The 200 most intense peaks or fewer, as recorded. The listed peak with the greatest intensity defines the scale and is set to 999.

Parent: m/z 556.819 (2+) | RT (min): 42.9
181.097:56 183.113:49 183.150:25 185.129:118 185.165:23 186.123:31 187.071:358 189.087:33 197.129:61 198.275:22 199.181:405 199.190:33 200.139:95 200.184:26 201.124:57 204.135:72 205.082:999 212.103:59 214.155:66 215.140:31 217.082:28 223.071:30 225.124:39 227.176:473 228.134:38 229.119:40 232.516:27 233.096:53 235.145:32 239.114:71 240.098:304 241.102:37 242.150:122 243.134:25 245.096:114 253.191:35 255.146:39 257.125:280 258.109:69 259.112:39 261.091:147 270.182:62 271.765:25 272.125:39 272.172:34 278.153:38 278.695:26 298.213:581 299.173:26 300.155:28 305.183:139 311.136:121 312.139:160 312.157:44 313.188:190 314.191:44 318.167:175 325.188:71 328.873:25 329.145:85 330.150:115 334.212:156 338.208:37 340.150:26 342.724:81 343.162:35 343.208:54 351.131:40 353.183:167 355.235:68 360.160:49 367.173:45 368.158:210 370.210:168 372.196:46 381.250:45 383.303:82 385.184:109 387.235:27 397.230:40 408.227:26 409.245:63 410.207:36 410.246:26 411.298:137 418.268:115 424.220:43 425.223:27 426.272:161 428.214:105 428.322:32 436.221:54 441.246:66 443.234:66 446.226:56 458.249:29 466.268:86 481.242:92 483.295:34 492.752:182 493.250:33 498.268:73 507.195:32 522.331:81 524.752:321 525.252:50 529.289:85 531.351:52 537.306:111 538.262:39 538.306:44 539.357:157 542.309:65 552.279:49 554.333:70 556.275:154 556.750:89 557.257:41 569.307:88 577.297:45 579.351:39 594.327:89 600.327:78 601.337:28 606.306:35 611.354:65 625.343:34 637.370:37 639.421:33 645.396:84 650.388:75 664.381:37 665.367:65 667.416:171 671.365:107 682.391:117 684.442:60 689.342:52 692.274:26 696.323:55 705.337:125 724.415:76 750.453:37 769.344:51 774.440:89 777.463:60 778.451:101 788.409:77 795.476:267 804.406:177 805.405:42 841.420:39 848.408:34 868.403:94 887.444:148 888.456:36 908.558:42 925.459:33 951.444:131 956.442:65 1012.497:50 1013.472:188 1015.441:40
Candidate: LLALQQQLGE
Estimated confidence: high, 99%
Calculated mass: 1111.6237 Da
Matched intensity: 36%
Backbone bonds with an ion: 7 of 9
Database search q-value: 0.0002
Neutral mass: 1111.623 Da
Residues whose order the peaks leave open: G9-E10
Assigned peaks: y2+ at 205.082, b3+ at 298.213, b2+ at 227.176, a2+ at 199.181, y2-H2O+ at 187.071, b7+ at 795.476, internal ALQ at 313.188, y3+ at 318.167, b6+ at 667.416, internal LQQ at 370.210, internal LALQ at 426.272, b5+ at 539.357, b4+ at 411.298, internal QQQ at 385.184, y4-H2O+ at 428.214, b7-NH3+ at 778.451, a4+ at 383.303, b5-NH3+ at 522.331, b6-NH3+ at 650.388, internal LQQQ at 498.268, internal ALQQ at 441.246, b7-H2O+ at 777.463, y4+ at 446.226, internal ALQ isotope at 314.191, b8+ at 908.558, a6+ at 639.421, y3-H2O+ at 300.155, internal QLG at 299.173, a2+ isotope at 200.184

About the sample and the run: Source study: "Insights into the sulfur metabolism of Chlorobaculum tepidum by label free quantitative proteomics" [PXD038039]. Source organism: Chlorobaculum tepidum TLS. Recorded for this sample: material: extracellular sulfur globules; time: 40 hours post incubation. Proteolytic enzyme: trypsin. Precursor fragmentation: HCD.